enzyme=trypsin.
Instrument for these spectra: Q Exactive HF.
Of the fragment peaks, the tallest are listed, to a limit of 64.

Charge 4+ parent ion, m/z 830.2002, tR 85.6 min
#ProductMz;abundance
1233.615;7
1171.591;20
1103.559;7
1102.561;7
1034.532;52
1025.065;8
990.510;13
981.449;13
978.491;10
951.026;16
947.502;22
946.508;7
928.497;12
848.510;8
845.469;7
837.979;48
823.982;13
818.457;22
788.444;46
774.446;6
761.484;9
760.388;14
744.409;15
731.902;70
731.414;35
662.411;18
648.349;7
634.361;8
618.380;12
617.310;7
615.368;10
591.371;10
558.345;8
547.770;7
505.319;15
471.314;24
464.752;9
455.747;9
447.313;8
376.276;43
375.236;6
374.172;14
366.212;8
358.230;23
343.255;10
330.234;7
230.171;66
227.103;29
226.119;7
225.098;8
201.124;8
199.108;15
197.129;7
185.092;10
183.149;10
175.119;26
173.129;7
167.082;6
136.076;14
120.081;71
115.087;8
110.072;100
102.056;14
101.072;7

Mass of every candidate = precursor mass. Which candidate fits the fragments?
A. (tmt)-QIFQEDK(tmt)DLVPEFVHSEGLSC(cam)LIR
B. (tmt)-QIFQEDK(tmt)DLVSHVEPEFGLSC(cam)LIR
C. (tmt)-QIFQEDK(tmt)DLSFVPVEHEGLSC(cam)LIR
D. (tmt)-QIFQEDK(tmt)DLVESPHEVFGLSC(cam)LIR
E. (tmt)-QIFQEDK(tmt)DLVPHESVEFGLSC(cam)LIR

Candidate A.

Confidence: 0.99
Interpreted peaks:
immonium Q	101.072
immonium E	102.056
immonium H	110.072
immonium F	120.081
int LS-CO	173.129
y1+	175.119
int VP	197.129
int PE-CO	199.108
int LS	201.124
int HS	225.098
int PE	227.103
cleaved tag	230.171
a1+	330.234
b1+	358.230
int PEF	374.172
b2+	471.314
b3+	618.380
y5+	648.349
b8++	731.902
y6-NH3+	744.409
b9++	788.444
y7+	818.457
b10++	837.979
y16++	928.497
y8+	947.502
b12++	951.026
b6+	990.510
y9+	1034.532
y10+	1171.591
Likely co-fragmented peptide: (tmt)-FTLAVSPVDPPGTPDYIDVTR (3+), giving y3+ 375.236, b3+ 591.371, b4+ 662.411, b6+ 848.510, y8+ 978.491, y11+ 1233.615